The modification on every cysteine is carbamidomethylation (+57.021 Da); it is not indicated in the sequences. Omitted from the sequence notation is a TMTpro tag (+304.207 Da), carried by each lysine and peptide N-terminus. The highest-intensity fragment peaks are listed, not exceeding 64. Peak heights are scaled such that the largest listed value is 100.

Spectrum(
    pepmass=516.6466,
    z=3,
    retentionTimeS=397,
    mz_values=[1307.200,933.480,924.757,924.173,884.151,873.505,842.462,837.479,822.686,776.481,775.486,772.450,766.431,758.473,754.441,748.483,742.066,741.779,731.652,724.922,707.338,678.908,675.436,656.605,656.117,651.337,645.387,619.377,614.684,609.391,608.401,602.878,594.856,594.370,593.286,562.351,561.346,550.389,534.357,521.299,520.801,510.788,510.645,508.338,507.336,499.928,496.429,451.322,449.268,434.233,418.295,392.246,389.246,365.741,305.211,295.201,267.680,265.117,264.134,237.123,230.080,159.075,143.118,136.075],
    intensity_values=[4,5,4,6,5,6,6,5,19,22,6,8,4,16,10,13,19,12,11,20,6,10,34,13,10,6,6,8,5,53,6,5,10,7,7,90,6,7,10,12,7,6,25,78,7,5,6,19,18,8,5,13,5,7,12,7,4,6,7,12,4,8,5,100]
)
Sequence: SGLLTYTGK
How sure: high
PTMs: only the fixed ones
Elemental formula: C58[13C]14H120N12[15N]4O20
Calculated monoisotopic mass: 1546.9216 Da
Bond coverage: 8 of 8
Taxon: Homo sapiens
Measured neutral mass: 1546.918 Da
Order not shown by the fragments: none
Annotation: {"136.075": "immonium Y", "159.075": "int(TG)", "237.123": "int(TY-CO)", "265.117": "int(TY)", "392.246": "b(1)", "449.268": "b(2)", "451.322": "y(1)", "508.338": "y(2)", "510.645": "p-H2O^3", "534.357": "a(3)", "562.351": "b(3)", "609.391": "y(3)", "675.436": "b(4)", "748.483": "a(5)", "754.441": "y(4)-H2O", "758.473": "b(5)-H2O", "772.450": "y(4)", "776.481": "b(5)", "873.505": "y(5)"}

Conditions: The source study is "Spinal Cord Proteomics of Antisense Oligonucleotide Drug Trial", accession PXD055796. Biological source: Homo sapiens. Experimental condition: run type: fraction series; material: spinal cord tissue; extract: high-pH reversed-phase peptide fraction; fraction: 23. Enzymatic digestion was performed using trypsin. The fragmentation method was HCD, and the measurements were made on Orbitrap Astral.